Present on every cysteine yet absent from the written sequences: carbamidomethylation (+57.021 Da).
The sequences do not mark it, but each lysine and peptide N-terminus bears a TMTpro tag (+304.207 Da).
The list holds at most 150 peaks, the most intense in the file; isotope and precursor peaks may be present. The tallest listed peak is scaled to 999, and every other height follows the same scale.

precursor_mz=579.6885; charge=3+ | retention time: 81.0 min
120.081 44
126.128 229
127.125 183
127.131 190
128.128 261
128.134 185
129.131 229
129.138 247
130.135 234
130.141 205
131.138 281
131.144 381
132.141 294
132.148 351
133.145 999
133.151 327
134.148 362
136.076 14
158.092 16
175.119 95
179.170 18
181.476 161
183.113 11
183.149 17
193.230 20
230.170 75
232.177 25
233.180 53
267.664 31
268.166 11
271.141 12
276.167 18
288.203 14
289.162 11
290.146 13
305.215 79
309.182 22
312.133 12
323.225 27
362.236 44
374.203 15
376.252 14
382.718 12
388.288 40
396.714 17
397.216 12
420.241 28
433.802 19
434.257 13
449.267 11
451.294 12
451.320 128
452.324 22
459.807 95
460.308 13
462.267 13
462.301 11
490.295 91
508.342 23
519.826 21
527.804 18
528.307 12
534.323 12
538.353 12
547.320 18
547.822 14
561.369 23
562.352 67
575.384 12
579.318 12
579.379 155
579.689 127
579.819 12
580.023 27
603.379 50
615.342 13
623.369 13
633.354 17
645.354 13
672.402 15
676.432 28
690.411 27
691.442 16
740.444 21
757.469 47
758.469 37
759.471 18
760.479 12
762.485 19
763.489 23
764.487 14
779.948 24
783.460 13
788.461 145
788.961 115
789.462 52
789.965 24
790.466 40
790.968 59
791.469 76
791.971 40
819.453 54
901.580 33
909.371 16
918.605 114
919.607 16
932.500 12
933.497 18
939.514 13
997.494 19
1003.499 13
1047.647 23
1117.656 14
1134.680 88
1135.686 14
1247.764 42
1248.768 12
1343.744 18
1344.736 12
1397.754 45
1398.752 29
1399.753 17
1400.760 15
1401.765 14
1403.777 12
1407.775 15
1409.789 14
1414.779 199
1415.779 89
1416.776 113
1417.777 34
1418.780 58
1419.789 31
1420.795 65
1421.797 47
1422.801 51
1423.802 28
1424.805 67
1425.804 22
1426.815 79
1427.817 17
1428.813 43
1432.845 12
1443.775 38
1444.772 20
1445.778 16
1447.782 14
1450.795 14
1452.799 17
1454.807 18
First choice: GQISEPLKTR
Probability correct: 99%
Other contenders: none close
PTMs: only the fixed ones
Molecular formula: C64[13C]14H135N17[15N]4O22
Share of listed intensity explained: 63%
Bond coverage: 7 of 9
Protein match: Hexokinase-1 (Hk1, P17710)
Measured neutral mass: 1736.044 Da
What each peak is: 133.145 tag reporter | 131.144 tag reporter | 134.148 tag reporter | 132.148 tag reporter | 133.151 tag reporter | 132.141 tag reporter | 131.138 tag reporter | 128.128 tag reporter | 129.138 tag reporter | 130.135 tag reporter | 129.131 tag reporter | 126.128 tag reporter | 130.141 tag reporter | 127.131 tag reporter | 128.134 tag reporter | 127.125 tag reporter | 579.689 prec+++ | 918.605 y5 | 459.807 y5++ | 175.119 y1 | 490.295 b2 | 1134.680 y7 | 305.215 cleaved tag | 819.453 b5 | 603.379 b3 | 362.236 b1 | 1247.764 y8 | 901.580 y5-NH3 | 690.411 b4 | 580.023 prec+++ 13C | 1047.647 y6 | 276.167 y2 | 158.092 y1-NH3 | 691.442 y3-NH3 | 919.607 y5 13C | 672.402 b4-H2O | 1135.686 y7 13C | 1117.656 y7-NH3 | 460.308 y5++ 13C | 575.384 a3 | 451.294 y5-NH3++ | 1248.768 y8 13C | 462.301 a2

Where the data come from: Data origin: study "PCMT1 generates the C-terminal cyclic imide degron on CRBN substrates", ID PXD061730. The study covers Homo sapiens and Mus musculus. Experimental condition: run type: fraction series; material: hippocampus; tmt channels: wild type and Crbn knockout mice (4 each); fraction: 14. The protease here was trypsin. The measurements used Orbitrap Eclipse as the mass spectrometer and HCD for fragmentation.